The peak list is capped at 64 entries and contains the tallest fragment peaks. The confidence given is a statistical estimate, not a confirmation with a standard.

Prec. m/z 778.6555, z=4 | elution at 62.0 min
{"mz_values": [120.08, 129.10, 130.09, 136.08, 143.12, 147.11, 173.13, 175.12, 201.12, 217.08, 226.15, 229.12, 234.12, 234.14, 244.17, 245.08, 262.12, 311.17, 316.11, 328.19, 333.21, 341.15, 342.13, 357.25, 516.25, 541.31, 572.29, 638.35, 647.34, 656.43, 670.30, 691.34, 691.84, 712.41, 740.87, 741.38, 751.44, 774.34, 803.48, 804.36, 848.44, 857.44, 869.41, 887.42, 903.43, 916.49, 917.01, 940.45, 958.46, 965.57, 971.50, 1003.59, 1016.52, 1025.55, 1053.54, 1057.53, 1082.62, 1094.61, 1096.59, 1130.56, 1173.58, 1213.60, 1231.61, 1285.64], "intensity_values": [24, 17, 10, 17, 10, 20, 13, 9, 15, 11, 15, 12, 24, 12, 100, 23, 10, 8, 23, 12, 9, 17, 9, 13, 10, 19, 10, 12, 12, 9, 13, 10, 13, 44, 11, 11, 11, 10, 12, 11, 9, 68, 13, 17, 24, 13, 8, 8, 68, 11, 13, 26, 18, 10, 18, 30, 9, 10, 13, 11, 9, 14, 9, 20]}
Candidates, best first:
1. SVTHFDSLAVIDIPGADTLDKLFDHAVSK, probability 90%
Molecular formula: C140H219N35O45
Mass error: +0.1 ppm
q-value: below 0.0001
From protein: Long-chain-fatty-acid--CoA ligase 4 (ACSL4, O60488)
Residues the ladder does not order: S1-S7, P14-K21, L22-D24, H25-A26
Fragment annotation:
| m/z | ion |
|---|---|
| 120.08 | Imm-F |
| 129.10 | y(1)-H2O |
| 130.09 | y(1)-NH3 |
| 147.11 | y(1) |
| 234.14 | y(2) |
| 328.19 | int. VID |
| 333.21 | y(3) |
| 341.15 | int. PGAD |
| 541.31 | y(5) |
| 774.34 | b(7) |
| 848.44 | y(16)-H2O(2+) |
| 857.44 | y(16)(2+) |
| 869.41 | b(8)-H2O |
| 887.42 | b(8) |
| 916.49 | y(8) |
| 940.45 | b(9)-H2O |
| 958.46 | b(9) |
| 971.50 | y(18)(2+) |
| 1057.53 | b(10) |
| 1285.64 | b(12) |
Probable second peptide in the scan: YDQIHFVLNTVSLM[Oxidation]SVLIPK (3+, m/z 778.43): y(2) 244.17, y(3) 357.25, y(6) 656.43, b(7) 903.43, y(9) 1003.59, b(8) 1016.52, b(9) 1130.56, b(10) 1231.61

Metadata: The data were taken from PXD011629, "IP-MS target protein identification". The protein sample was treated with trypsin for digestion. Frag. method: HCD.